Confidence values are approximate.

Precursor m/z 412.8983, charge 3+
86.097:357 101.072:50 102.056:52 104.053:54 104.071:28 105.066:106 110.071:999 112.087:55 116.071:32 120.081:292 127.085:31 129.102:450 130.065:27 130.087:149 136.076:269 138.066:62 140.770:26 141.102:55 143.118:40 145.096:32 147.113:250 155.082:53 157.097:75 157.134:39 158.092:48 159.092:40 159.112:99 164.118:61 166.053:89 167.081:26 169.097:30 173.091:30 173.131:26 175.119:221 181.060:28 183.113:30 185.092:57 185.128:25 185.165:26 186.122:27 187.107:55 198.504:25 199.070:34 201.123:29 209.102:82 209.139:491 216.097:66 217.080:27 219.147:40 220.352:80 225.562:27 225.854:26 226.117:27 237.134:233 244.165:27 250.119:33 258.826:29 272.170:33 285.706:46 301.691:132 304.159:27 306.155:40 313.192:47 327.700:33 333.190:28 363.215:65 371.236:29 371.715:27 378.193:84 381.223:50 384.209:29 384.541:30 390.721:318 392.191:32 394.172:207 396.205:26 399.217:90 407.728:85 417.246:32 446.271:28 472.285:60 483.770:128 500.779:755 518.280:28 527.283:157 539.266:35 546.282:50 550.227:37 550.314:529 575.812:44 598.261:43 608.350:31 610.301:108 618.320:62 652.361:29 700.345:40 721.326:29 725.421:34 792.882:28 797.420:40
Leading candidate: HVSVPDRITGR - high, 99%
Modifications: none
Formula: C52H89N19O16
Error: -0.3 ppm
Explained intensity: 45%
Cleavages seen: 7 of 10
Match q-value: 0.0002
Protein's organism: Homo sapiens
Measured neutral mass: 1235.673 Da
Order taken from the database: S3-V4, P5-D6, T9-G10
Fragment annotation:
- 86.097: imm. L/I
- 110.071: imm. H
- 112.087: imm. R-NH3
- 158.092: y1-NH3
- 159.112: internal VS-CO
- 169.097: internal VS-H2O
- 175.119: y1
- 187.107: internal VS
- 209.139: a2
- 237.134: b2
- 301.691: y5++
- 306.155: b3-H2O
- 333.190: y3
- 396.205: b7++
- 399.217: y7-NH3++
- 407.728: y7++
- 446.271: y4
- 500.779: y9++
- 550.314: y10++
- 797.420: y7-NH3

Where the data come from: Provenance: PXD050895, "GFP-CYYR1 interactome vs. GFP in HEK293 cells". The sample derives from Homo sapiens. The study asks which proteins interact with the previously uncharacterised protein CYYR1. HEK293 cells were transfected with GFP-CYYR1 or GFP alone, and lysates were purified on GFP-Trap resin and compared by label-free quantitative proteomics, with five biological replicates per condition. Sample conditions: strain: HEK293; material: cell lysate; extract: GFP-Trap affinity pull-down. Digestion enzyme: trypsin. Instrument used: Q Exactive HF-X. Fragmentation used: HCD.